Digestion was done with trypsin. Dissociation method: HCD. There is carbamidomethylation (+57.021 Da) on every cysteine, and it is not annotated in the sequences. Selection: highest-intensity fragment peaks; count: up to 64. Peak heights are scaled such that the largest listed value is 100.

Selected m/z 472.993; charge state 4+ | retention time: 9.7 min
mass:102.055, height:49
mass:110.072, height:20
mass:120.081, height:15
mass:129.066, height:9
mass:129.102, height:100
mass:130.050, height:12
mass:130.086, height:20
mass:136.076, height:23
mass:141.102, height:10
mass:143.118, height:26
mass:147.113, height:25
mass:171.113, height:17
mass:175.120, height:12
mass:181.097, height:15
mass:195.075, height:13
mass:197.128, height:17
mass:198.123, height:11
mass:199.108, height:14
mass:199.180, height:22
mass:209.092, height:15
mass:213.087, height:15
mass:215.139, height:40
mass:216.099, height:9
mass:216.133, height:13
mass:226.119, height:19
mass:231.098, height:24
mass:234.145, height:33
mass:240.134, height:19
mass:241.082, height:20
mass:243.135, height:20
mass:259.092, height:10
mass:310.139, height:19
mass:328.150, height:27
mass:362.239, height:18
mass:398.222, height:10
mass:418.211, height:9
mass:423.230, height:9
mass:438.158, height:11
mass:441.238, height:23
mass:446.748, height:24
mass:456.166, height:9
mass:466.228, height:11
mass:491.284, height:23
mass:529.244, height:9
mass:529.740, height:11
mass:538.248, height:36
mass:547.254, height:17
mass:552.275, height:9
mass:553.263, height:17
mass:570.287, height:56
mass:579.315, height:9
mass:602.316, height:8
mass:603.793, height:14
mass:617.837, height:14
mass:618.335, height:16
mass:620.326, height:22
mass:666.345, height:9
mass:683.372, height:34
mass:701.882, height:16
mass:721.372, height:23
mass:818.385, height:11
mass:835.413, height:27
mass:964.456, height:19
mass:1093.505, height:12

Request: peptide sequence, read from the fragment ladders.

The neutral mass calculated from the precursor m/z 472.993 and charge 4+ is 1887.943 Da.

With water plus a proton (19.018) as the starting point, the y ladder from the C-terminus reads:
y1 147.113: +128.095 = K
y2 234.145: +87.032 = S
y3 362.239: +128.094 = K
y4 491.284: +129.045 = E
y5 620.326: +129.042 = E
y6 721.372: +101.046 = T
y7 835.413: +114.041 = N
y8 964.456: +129.043 = E
y9 1093.505: +129.049 = E
MH+ - last y ion: 795.45 = a gap of unknown composition

b series, N-terminal end first, starting from the mass of a proton (1.007):
b? 570.287: +569.280 = a gap of unknown composition
b? 683.372: +113.085 = L/I

From b 683.372, y 1093.505 and the neutral mass: 113.08 = L/I

Together the steps give [569.280]LLEENTEEKSK, with each open stretch written as its mass. Leu and Ile weigh the same, so both are written L.

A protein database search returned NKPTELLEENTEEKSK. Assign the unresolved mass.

- NKPTE: calculated 569.281, observed 569.280
The whole peptide comes to 1887.943 Da, against 1887.943 measured.

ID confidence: very high
Interpreted peaks: 102.055: imm(E); 129.102: y_1-H2O; 130.086: y_1-NH3; 147.113: y_1; 171.113: internal PT-CO; 181.097: internal PT-H2O; 199.108: internal PT; 213.087: internal TE-H2O; 215.139: internal EL-CO; 216.099: internal NT; 216.133: y_2-H2O; 226.119: b_2-NH3; 231.098: internal TE; 234.145: y_2; 241.082: internal EE-H2O; 243.135: internal EL; 259.092: internal EE; 310.139: internal PTE-H2O; 328.150: internal PTE; 362.239: y_3; 418.211: y_7++; 423.230: b_4-H2O; 491.284: y_4; 538.248: y_9-H2O++; 547.254: y_9++; 552.275: b_5-H2O; 553.263: b_5-NH3; 570.287: b_5; 602.316: y_5-H2O; 603.793: y_10++; 620.326: y_5; 666.345: b_6-NH3; 683.372: b_6; 721.372: y_6; 818.385: y_7-NH3; 835.413: y_7; 964.456: y_8; 1093.505: y_9